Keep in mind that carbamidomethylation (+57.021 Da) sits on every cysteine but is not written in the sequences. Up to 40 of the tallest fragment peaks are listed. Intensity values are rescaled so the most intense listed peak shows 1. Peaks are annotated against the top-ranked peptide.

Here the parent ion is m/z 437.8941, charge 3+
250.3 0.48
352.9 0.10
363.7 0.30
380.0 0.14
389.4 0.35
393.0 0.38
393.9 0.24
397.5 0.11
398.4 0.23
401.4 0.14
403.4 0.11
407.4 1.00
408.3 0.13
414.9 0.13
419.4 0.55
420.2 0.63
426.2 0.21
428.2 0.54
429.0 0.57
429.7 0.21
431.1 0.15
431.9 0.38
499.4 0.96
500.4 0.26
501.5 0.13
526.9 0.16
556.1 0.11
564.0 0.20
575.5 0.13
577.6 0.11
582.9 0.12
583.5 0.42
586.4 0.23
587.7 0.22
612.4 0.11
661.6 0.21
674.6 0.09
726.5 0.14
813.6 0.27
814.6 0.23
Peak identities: y5(2+) = 250.3, b6(2+) = 363.7, b7-H2O(2+) = 398.4, b7(2+) = 407.4, y5 = 499.4, y5 M+1 = 500.4, b10(2+) = 526.9, b11(2+) = 583.5, y6 = 586.4, b6 = 726.5, b7 = 813.6
Best candidate: SLHSDWSPAAIK (0.99)
Modified residues: none | Formula: C59H90N16O18 | Calculated monoisotopic mass: 1310.6619 Da | Matched intensity: 40% | Cleavages seen: 4 of 11 | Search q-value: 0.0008 | Neutral mass: 1310.660 Da | Residues whose order the peaks leave open: S1-W6, P8-A10

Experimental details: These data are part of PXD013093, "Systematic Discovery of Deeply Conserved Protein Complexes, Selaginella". Origin (species): Selaginella moellendorffii. Sample details: run type: fraction series; material: green tissue; extract: native protein extract, size exclusion chromatography; fraction: SEC fraction 33. Proteins were cut into peptides with trypsin. Instrument for these spectra: Orbitrap Fusion Lumos. Fragment tolerance: 0.5 m/z.